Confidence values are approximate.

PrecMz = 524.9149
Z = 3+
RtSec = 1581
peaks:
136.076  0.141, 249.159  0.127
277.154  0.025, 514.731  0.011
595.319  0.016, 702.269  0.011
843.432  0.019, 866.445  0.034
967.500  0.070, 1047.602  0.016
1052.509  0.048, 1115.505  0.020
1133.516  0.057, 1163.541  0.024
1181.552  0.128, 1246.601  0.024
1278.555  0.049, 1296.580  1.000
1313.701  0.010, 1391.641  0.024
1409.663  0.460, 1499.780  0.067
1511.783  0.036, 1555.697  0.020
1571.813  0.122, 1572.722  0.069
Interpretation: YLDEADRDKERY (0.99)
Modified residues: none
Chemical formula: C67H101N19O25
Bond coverage: 7 of 11
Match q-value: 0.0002
Protein match: High mobility group protein 20A (HMG20A, Q9NP66)
Position in protein: 152-163
Organism: Homo sapiens
Measured neutral mass: 1571.723 Da
Peak identities: 136.08 imm Y, 249.16 a2, 277.15 b2, 595.32 y4, 866.45 y6, 1052.51 y8, 1163.54 y9-H2O, 1181.55 y9, 1296.58 y10, 1391.64 b11, 1409.66 y11, 1572.72 prec

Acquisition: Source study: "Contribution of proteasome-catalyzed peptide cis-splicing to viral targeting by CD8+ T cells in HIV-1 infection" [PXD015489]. Organism of origin: Homo sapiens. Recorded for this sample: strain: C8166; material: T cell line cells; treatment: uninfected; extract: HLA class I-bound peptides (W6/32 immunoprecipitation). Enzyme: none (no digestion step). The instrument used was Orbitrap Fusion Lumos.